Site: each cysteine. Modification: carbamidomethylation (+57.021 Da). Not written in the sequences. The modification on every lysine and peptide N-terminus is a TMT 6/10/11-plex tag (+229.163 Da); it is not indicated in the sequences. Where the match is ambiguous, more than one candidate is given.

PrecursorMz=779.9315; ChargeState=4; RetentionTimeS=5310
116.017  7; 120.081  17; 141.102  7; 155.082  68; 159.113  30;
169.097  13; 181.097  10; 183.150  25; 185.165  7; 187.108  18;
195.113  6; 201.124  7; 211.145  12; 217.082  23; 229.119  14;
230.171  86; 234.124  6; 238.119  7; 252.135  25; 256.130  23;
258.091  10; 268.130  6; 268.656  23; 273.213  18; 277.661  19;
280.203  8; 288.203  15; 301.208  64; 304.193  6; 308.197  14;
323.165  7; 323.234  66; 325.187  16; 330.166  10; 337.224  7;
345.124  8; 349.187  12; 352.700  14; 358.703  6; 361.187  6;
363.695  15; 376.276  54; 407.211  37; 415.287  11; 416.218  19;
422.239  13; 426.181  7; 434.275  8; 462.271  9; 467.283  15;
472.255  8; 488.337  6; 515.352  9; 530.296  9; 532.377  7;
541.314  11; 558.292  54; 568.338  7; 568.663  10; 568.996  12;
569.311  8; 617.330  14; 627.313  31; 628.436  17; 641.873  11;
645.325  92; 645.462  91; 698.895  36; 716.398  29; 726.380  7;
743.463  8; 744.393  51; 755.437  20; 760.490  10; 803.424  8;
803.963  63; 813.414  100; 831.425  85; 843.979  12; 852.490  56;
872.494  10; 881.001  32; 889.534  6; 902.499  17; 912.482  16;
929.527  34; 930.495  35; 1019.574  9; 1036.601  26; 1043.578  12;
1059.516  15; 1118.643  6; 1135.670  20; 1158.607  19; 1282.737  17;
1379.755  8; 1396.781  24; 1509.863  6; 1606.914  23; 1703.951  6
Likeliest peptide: APCSVSVLDTPGPPINFVFEDIRK
Probability: 99%
PTMs: only the fixed ones | Chemical formula: C136[13C]8H228N32[15N]2O40S | Precursor error: +6.0 ppm | Cleavages seen: 22 of 23 | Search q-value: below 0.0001 | Protein: Titin (Ttn, A2ASS6) | Protein positions: 16581-16604 | Taxon: Mus musculus
What each peak is: y(1) +K = 376.276; y(2) +R = 532.377; y(3) +I = 645.462; y(3)++ = 323.234; y(4) +D = 760.490; y(5) +E = 889.534; y(6) +F = 1036.601; y(7) +V = 1135.670; y(7)++ = 568.338; y(8) +F = 1282.737; y(8)++ = 641.873; y(9) +N = 1396.781; y(9)++ = 698.895; y(10) +I = 1509.863; y(10)++ = 755.437; y(11) +P = 1606.914; y(11)++ = 803.963; y(12)++ +P = 852.490; y(12)+++ = 568.663; y(13)++ +G = 881.001; y(14)++ +P = 929.527; b(1) +A = 301.208; b(3) +PC = 558.292; b(4) +S = 645.325; b(5) +V = 744.393; b(6) +S = 831.425; b(7) +V = 930.495; b(8) +L = 1043.578; b(9) +D = 1158.607; y(2)-NH3 = 515.352; y(3)-NH3 = 628.436; y(4)-NH3 = 743.463; y(6)-NH3 = 1019.574; y(7)-NH3 = 1118.643; y(9)-NH3 = 1379.755; y(12)-NH3++ = 843.979; b(4)-H2O = 627.313; b(5)-H2O = 726.380; b(6)-H2O = 813.414; b(7)-H2O = 912.482; a(1) = 273.213; a(3) = 530.296; a(4) = 617.330; a(5) = 716.398; a(7) = 902.499; PG internal = 155.082; SV-CO internal = 159.113; SV-H2O internal = 169.097; PI-CO internal = 183.150; SV internal = 187.108; PP internal = 195.113; LD-CO internal = 201.124; PI internal = 211.145; DT internal = 217.082; LD internal = 229.119; TPG-H2O internal = 238.119; PGP internal = 252.135; TPG internal = 256.130; PC internal = 258.091; PPI internal = 308.197; PIN internal = 325.187; LDT internal = 330.166; PCS internal = 345.124; PGPP internal = 349.187; NFV internal = 361.187; PPIN internal = 422.239; PGPPI internal = 462.271; PINF internal = 472.255; PPINF internal = 569.311; Imm-F = 120.081; whole tag = 230.171; y(12)+++ M+1 = 568.996

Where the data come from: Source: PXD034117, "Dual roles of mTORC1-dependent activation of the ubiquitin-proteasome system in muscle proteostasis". Sample source (organism): Mus musculus. Experimental condition: material: skeletal muscle. Proteolysis was carried out with trypsin. Instrument used: Q Exactive HF.